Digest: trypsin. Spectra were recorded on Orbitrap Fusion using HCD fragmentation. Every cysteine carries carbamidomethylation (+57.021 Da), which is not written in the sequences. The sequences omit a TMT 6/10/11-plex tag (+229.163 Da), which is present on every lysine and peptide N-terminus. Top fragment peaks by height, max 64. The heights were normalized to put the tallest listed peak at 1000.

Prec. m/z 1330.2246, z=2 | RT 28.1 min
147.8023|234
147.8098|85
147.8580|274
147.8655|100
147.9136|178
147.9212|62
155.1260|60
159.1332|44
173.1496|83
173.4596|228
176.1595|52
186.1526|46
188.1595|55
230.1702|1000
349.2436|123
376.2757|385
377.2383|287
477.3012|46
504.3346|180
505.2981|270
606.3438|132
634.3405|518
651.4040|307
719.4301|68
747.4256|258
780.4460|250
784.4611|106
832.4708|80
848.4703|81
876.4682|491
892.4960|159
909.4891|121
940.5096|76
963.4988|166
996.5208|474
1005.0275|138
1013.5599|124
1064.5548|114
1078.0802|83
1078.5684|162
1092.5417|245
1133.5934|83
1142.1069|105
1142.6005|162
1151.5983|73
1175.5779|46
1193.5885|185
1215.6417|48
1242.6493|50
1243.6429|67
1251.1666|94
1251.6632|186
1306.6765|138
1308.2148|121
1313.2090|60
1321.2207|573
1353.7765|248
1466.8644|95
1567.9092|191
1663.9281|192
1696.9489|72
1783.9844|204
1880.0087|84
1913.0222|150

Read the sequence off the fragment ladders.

At charge 2+, a precursor m/z of 1330.2246 gives a neutral mass of 2658.435 Da.

Here is the y series, read from the C-terminus and starting from water plus a proton (19.018):
y1 376.2757: +357.2579 = K(+229.16)
y2 504.3346: +128.0589 = Q
y3 651.4040: +147.0694 = F
y4 780.4460: +129.0420 = E
y5 909.4891: +129.0431 = E
y6 996.5208: +87.0317 = S
y7 1353.7765: +357.2557 = K(+229.16)
y8 1466.8644: +113.0879 = L/I
y9 1567.9092: +101.0448 = T
y10 1696.9489: +129.0397 = E
y11 1783.9844: +87.0355 = S
y12 1913.0222: +129.0378 = E
Gap from the last y ion to MH+: 746.42 = a gap that this step does not resolve

b fragments, read from the N-terminus, starting with one proton (1.007):
b1 377.2383: +376.2310 = F with the terminal +229.16
b2 505.2981: +128.0598 = Q
b3 634.3405: +129.0424 = E
b4 747.4256: +113.0851 = L/I
b5 876.4682: +129.0426 = E
b6 963.4988: +87.0306 = S
b7 1092.5417: +129.0429 = E
b8 1193.5885: +101.0468 = T
b9 1306.6765: +113.0880 = L/I
b10 1663.9281: +357.2516 = K(+229.16)
b12 1880.0087: +216.0806 = a gap (could be D + T, or E + S, in either order)

The assignment is FQELESETLKSEEFQK, and calculation gives its mass as 2658.436 Da. Telling L from I takes more than these masses.

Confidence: confident, 99%
Assigned peaks:
376.28  y1
504.33  y2
651.40  y3
780.45  y4
909.49  y5
996.52  y6
1353.78  y7
1466.86  y8
1567.91  y9
784.46  y9^2
1696.95  y10
1783.98  y11
892.50  y11^2
1913.02  y12
1013.56  y13^2
1078.08  y14^2
1142.11  y15^2
377.24  b1
505.30  b2
634.34  b3
747.43  b4
876.47  b5
963.50  b6
1092.54  b7
1193.59  b8
1306.68  b9
1663.93  b10
832.47  b10^2
1880.01  b12
940.51  b12^2
1005.03  b13^2
1078.57  b14^2
1142.60  b15^2
1175.58  b8-H2O
1133.59  b15-H2O^2
349.24  a1
477.30  a2
606.34  a3
719.43  a4
848.47  a5
1321.22  prec-H2O^2
230.17  whole tag